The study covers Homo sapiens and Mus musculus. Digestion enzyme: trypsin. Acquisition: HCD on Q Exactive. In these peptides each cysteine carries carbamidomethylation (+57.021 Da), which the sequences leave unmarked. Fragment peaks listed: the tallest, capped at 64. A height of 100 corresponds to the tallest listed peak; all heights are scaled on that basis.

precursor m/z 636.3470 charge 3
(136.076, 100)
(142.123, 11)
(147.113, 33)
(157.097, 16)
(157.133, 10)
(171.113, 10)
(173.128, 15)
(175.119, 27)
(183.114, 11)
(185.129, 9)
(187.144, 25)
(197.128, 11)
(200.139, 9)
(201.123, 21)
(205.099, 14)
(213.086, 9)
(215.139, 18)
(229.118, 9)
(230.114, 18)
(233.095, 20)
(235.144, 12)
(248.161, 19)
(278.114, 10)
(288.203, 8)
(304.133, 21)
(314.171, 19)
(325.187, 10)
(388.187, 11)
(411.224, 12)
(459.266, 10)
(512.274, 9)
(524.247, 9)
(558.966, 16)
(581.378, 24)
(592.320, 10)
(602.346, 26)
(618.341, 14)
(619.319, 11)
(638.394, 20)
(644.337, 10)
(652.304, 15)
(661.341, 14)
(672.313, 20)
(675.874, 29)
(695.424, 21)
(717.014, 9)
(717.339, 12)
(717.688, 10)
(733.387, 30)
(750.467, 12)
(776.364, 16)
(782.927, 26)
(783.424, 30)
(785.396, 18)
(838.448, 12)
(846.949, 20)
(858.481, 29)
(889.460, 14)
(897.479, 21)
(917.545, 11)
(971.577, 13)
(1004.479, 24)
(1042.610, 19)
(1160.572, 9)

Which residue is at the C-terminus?
K, that is, lysine.

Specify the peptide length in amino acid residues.
Number of residues: 16.

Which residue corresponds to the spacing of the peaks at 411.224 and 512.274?
The match is threonine (T): gap 101.050, residue mass 101.048.

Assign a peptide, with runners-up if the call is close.
* ITQVDFPPREIVTYTK | confident, 99%

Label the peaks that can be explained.
136.076 [immonium Y] | 147.113 [y1] | 187.144 [a2] | 197.128 [b2-H2O] | 215.139 [b2] | 248.161 [y2] | 325.187 [b3-H2O] | 411.224 [y3] | 512.274 [y4] | 592.320 [b10^2+] | 602.346 [y10^2+] | 675.874 [y11^2+] | 733.387 [y12^2+] | 782.927 [y13^2+] | 783.424 [y13^2+ M+1] | 838.448 [y14-NH3^2+] | 846.949 [y14^2+] | 897.479 [y15^2+]